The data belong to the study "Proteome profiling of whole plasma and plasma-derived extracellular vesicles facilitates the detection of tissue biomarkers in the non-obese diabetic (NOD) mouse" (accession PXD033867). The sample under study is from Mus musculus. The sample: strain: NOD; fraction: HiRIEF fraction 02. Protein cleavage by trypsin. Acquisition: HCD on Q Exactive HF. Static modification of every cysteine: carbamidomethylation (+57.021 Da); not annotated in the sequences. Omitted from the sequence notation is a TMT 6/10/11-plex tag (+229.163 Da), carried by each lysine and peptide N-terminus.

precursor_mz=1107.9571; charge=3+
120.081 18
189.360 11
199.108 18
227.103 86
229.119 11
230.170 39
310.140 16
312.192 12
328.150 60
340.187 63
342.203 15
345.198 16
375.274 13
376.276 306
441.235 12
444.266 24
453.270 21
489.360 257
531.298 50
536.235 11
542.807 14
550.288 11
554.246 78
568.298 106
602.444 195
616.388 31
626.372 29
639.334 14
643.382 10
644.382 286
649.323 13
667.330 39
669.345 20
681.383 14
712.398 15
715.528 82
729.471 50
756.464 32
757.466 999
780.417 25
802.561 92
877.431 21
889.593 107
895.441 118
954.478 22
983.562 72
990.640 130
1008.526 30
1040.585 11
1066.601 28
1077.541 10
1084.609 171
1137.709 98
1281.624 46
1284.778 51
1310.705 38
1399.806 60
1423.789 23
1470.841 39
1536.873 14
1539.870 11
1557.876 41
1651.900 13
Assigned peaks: 376.276 -> y1, 489.360 -> y2, 602.444 -> y3, 715.528 -> y4, 802.561 -> y5, 889.593 -> y6, 990.640 -> y7, 1137.709 -> y8, 1284.778 -> y9, 1399.806 -> y10, 1470.841 -> y11, 1557.876 -> y12, 345.198 -> b1, 444.266 -> b2, 531.298 -> b3, 644.382 -> b4, 757.466 -> b5, 983.562 -> b7, 1084.609 -> b8, 1310.705 -> b10, 1423.789 -> b11, 1536.873 -> b12, 1651.900 -> b13, 1539.870 -> y12-18, 626.372 -> b4-18, 1066.601 -> b8-18, 616.388 -> a4, 729.471 -> a5, 199.108 -> int(TP), 227.103 -> int(PE), 229.119 -> int(LD), 310.140 -> int(PET-18), 328.150 -> int(PET), 340.187 -> int(IPE), 342.203 -> int(ILD), 441.235 -> int(IPET), 453.270 -> int(LIPE), 554.246 -> int(PETPE), 568.298 -> int(PEILD), 667.330 -> int(PETPEI), 681.383 -> int(PEILDL), 120.081 -> immonium F, 230.170 -> cleaved tag
Sequence: DVSLIPETPEILDLSADFFTSSLLLK, probability 99%
Mods: only the fixed ones; Formula: C148[13C]8H251N29[15N]2O47; Monoisotopic mass: 3320.8413 Da; Explained intensity: 90%; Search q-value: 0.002; Species: Mus musculus; Order not fixed by the main ion series: P6-E7, P9-E10